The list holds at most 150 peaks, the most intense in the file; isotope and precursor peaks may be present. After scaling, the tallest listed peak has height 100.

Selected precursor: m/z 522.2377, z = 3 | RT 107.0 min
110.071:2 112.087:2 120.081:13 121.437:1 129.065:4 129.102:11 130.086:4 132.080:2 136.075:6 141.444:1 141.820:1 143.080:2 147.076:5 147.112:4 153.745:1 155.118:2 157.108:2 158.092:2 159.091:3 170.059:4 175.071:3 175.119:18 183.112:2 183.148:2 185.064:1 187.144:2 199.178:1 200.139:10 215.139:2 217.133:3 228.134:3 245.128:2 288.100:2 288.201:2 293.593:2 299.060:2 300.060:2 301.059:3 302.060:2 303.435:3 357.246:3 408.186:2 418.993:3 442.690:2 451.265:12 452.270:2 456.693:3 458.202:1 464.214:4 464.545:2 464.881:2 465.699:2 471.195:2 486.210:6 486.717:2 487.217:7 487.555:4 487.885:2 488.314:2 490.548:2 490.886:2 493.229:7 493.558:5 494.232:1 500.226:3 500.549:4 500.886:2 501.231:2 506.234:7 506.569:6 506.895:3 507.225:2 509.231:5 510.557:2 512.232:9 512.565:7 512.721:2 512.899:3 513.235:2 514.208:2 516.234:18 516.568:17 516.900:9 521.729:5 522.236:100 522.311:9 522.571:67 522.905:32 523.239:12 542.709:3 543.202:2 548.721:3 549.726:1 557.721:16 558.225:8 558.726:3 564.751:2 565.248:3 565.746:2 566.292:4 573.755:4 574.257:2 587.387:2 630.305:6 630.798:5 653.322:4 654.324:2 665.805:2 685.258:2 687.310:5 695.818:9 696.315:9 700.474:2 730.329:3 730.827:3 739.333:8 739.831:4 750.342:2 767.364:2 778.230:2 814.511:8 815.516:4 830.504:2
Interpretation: SSMIEVLNSDYIR with a calcium ion in place of two protons (+37.947 Da); the site is not settled
Estimated confidence: 0.90
Lower-ranked matches: none in contention
Observed mass: 1563.691 Da
Peaks accounted for: [(112.087, "imm. R-NH3"), (136.075, "imm. Y"), (147.076, "a2"), (157.108, "y1-H2O"), (158.092, "y1-NH3"), (175.071, "b2"), (175.119, "y1"), (288.100, "b3-H2O"), (288.201, "y2"), (451.265, "y3"), (452.270, "y3+i"), (464.214, "y11^3"), (464.545, "y11^3+i"), (464.881, "y11^3+2i"), (493.229, "y12^3"), (493.558, "y12^3+i"), (516.234, "precursor-H2O^3"), (516.568, "precursor-H2O^3+i"), (516.900, "precursor-H2O^3+2i"), (522.236, "precursor^3"), (522.571, "precursor^3+i"), (522.905, "precursor^3+2i"), (523.239, "precursor^3+3i"), (564.751, "y9-H2O^2"), (565.248, "y9-NH3^2"), (565.746, "y9-NH3^2+i"), (566.292, "y4"), (573.755, "y9^2"), (574.257, "y9^2+i"), (630.305, "y10^2"), (653.322, "y5"), (654.324, "y5+i"), (685.258, "b6"), (687.310, "y11-NH3^2"), (695.818, "y11^2"), (696.315, "y11^2+i"), (730.329, "y12-H2O^2"), (730.827, "y12-NH3^2"), (739.333, "y12^2"), (739.831, "y12^2+i"), (750.342, "y6-NH3"), (767.364, "y6")]

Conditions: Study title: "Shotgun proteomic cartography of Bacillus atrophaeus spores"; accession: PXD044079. organism=Bacillus atrophaeus ATCC 9372. Conditions of this sample: strain: ATCC 9372; material: spores; extract: SDS-PAGE single band, trypsin digest. Protease: trypsin. Mass spectrometer used: Q Exactive HF.